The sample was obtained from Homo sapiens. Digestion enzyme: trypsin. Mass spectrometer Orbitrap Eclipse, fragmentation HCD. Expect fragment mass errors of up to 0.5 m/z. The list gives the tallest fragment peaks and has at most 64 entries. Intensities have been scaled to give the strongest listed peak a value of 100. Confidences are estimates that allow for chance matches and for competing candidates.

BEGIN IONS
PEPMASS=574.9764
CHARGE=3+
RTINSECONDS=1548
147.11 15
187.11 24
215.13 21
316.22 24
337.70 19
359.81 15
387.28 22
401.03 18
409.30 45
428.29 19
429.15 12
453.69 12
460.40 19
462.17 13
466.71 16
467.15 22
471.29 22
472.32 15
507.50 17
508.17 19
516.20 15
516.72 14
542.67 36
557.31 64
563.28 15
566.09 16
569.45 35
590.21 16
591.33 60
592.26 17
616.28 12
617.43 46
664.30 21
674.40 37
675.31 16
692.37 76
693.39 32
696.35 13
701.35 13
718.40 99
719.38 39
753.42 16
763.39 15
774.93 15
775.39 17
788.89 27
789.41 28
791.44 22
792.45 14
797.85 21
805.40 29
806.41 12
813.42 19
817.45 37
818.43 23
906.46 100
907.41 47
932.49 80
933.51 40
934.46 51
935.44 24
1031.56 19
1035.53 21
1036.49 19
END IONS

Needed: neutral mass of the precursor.
1721.907 Da = 3 × (m/z − 1.00728).

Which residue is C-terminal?
Lysine [K].

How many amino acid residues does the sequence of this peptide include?
Length: 16 residues.

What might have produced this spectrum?
RVTAYTVDVTGREGAK, 99%

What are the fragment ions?
* 147.11 = y1 +K
* 617.43 = y6
* 718.40 = y7 +T
* 359.81 = y7^2
* 817.45 = y8 +V
* 409.30 = y8^2
* 932.49 = y9 +D
* 466.71 = y9^2
* 1031.56 = y10 +V
* 516.20 = y10^2
* 428.29 = b4
* 591.33 = b5 +Y
* 692.37 = b6 +T
* 791.44 = b7 +V
* 906.46 = b8 +D
* 453.69 = b8^2
* 753.42 = b14^2
* 789.41 = b15^2 +A
* 701.35 = y7-NH3
* 674.40 = b6-H2O
* 592.26 = b5 M+1
* 693.39 = b6 M+1
* 719.38 = y7 M+1
* 792.45 = b7 M+1
* 818.43 = y8 M+1
* 907.41 = b8 M+1
* 933.51 = y9 M+1